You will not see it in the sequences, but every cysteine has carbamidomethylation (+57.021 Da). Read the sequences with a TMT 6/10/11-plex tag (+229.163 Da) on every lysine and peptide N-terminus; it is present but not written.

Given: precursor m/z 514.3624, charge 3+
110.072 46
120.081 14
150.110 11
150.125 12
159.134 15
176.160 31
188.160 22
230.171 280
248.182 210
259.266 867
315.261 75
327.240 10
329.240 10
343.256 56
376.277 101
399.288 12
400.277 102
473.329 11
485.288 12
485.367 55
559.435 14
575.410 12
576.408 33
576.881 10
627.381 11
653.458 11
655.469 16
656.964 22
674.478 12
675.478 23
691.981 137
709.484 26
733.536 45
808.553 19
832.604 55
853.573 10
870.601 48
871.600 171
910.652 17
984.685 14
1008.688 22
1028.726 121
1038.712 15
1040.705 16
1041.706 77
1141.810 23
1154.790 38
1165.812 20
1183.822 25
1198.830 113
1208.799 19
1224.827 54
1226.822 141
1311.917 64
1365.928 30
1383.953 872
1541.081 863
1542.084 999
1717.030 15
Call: IGLPVVKK
P(correct): 0.90
Modified residues: only the fixed ones | Molecular formula: C65[13C]12H136N13[15N]3O15 | Precursor mass error: -2.0 ppm | Matched intensity: 48% | Organism: Bacillus subtilis | Precursor neutral mass: 1540.065 Da | Residues the ladder does not order: P4-V5
Peak annotations:
- prec M+1, 1542.084
- prec, 1541.081
- cleaved tag, 230.171
- y5, 1028.726
- y7, 1198.830
- b2, 400.277
- y1, 376.277
- a1, 315.261
- b1, 343.256
- y3, 832.604
- a3, 485.367
- y2, 733.536
- b5, 709.484
- y6, 1141.810
- b7, 1165.812
- b6, 808.553

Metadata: The sample was obtained from Bacillus subtilis PY79. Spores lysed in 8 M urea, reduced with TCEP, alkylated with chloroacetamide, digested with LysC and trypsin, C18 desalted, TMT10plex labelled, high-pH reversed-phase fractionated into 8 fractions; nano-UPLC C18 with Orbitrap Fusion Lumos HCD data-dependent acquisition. Experimental condition: strain: PY79; material: mature spores; extract: high pH reversed-phase peptide fraction; fraction: 8. The digesting enzyme was trypsin.